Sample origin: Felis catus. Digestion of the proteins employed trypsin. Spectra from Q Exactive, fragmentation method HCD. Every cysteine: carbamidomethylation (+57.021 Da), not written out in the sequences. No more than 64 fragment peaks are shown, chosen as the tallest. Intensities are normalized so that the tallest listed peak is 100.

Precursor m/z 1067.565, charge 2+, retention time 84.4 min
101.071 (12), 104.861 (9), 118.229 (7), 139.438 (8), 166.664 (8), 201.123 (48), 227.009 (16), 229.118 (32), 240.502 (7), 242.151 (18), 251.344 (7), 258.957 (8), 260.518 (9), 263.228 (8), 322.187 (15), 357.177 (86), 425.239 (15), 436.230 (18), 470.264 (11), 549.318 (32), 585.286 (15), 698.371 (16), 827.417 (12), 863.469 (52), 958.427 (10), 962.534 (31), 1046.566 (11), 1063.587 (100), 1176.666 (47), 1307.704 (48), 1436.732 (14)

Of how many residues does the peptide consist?
Length: 18 residues.

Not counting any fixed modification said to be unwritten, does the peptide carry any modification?
No, none to report.

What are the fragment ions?
101.071: immonium Q
201.123: a2
229.118: b2
242.151: internal IQ
322.187: y2
357.177: b3
436.230: y3
470.264: b4
549.318: y4
585.286: b5
698.371: b6
827.417: b7
863.469: y7
962.534: y8
1046.566: y9-NH3
1063.587: y9
1176.666: y10
1307.704: y11
1436.732: y12

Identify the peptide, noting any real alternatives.
DIQLDLEMITVNTVINFR
Estimated confidence: very high, 99%
Lower-ranked matches: n/a

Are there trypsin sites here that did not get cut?
None were missed.

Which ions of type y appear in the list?
y2, y3, y4, y7, y8, y9, y10, y11 and y12.